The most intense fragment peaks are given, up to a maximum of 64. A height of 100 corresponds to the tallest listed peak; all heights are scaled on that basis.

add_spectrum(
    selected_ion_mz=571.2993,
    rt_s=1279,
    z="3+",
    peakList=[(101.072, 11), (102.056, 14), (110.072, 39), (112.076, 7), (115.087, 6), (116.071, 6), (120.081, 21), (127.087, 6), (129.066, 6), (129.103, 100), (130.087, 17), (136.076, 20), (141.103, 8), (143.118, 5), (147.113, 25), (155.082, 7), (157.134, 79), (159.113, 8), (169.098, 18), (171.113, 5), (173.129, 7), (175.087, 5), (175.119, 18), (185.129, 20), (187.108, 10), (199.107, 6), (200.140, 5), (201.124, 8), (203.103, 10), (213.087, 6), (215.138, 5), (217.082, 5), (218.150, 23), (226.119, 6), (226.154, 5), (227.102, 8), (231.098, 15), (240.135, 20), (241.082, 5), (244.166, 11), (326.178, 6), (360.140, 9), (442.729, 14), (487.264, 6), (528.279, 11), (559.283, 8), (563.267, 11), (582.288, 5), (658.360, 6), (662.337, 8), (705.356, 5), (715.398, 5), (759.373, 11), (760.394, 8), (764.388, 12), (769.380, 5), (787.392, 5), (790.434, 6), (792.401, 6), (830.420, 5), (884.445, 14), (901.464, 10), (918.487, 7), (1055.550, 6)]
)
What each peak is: 101.072 (immonium Q) | 102.056 (immonium E) | 110.072 (immonium H) | 129.103 (y1-H2O) | 130.087 (y1-NH3) | 147.113 (y1) | 157.134 (a2) | 185.129 (b2) | 200.140 (y2-H2O) | 201.124 (y2-NH3) | 218.150 (y2) | 360.140 (internal TEE) | 528.279 (y9 2+) | 563.267 (y5) | 662.337 (y6) | 705.356 (y12-NH3 2+) | 764.388 (y13 2+) | 790.434 (y7) | 901.464 (y8-NH3) | 918.487 (y8) | 1055.550 (y9)
Suggested sequence: ALTEELHQKVSEEAK
Estimated confidence: 0.99
Calculated monoisotopic mass: 1710.8788 Da
Error: -1.6 ppm
Explained intensity: 54%
Species: Homo sapiens

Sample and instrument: Source species: Homo sapiens. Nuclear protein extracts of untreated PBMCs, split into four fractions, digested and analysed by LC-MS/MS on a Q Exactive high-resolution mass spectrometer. Recorded for this sample: material: peripheral blood mononuclear cells; treatment: untreated control; extract: nuclear proteins; method: Q Exactive LC-MS/MS. Proteolysis: trypsin. Fragmented by HCD.